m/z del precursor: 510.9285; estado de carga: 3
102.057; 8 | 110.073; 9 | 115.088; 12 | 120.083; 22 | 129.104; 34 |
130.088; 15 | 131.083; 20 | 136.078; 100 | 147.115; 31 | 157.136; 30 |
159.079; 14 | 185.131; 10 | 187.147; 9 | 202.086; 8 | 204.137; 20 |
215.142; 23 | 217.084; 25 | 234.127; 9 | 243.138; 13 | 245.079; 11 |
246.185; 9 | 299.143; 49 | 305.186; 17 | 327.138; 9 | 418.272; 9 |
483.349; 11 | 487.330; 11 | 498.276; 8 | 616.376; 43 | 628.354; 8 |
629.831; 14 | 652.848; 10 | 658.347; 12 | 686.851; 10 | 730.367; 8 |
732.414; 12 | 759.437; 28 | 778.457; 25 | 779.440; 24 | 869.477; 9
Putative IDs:
#1 ASNFNQHWQLTGK [0.99]
Mods: none; Chemical formula: C68H99N21O20; Monoisotopic mass: 1529.7375 Da; Mass error: +17.1 ppm; Intensity explained: 33%; Cleavages seen: 9 of 12; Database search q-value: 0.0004; Order taken from the database: F4-Q6, W8-Q9
Peaks accounted for: 147.115 -> y(1), 204.137 -> y(2), 305.186 -> y(3), 418.272 -> y(4), 732.414 -> y(6), 869.477 -> y(7), 629.831 -> y(10)^2, 686.851 -> y(11)^2, 730.367 -> y(12)^2, 159.079 -> b(2), 129.104 -> y(1)-H2O, 130.088 -> y(1)-NH3, 131.083 -> a(2), 110.073 -> imm. H, 120.083 -> imm. F

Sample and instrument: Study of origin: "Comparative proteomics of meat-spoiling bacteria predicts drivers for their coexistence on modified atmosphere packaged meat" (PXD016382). Experimental condition: material: bacterial cells; medium: meat simulation medium; time: exponential growth phase. Digested with trypsin. Measured on Q Exactive HF-X (HCD).